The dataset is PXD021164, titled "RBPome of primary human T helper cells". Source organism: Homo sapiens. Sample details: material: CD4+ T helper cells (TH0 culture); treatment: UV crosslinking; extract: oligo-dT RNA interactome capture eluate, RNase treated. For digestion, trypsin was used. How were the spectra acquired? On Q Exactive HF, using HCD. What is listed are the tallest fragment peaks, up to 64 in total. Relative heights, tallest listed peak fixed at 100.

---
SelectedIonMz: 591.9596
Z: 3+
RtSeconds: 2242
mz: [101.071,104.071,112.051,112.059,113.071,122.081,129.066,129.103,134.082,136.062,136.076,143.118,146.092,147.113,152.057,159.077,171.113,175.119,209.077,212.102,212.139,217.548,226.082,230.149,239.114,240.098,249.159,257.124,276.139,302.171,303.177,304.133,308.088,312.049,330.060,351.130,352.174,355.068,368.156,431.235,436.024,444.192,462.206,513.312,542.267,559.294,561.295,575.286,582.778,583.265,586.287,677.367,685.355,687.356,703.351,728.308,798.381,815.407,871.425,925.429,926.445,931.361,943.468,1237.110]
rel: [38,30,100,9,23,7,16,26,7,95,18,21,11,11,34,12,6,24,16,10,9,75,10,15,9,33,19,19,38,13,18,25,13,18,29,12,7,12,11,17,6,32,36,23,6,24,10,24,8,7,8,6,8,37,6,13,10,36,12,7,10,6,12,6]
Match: [Carbamidomethyl]-M[Oxidation]VSALQQQQQQQQR
Estimated confidence: 70%
Fragment assignments: 101.071 imm Q; 175.119 y1; 276.139 a2; 303.177 y2; 304.133 b2; 431.235 y3; 444.192 b4-H2O; 462.206 b4; 542.267 y4-NH3; 559.294 y4; 575.286 b5; 586.287 precursor-NH3^3; 687.356 y5; 703.351 b6; 798.381 y6-NH3; 815.407 y6; 926.445 y7-NH3; 943.468 y7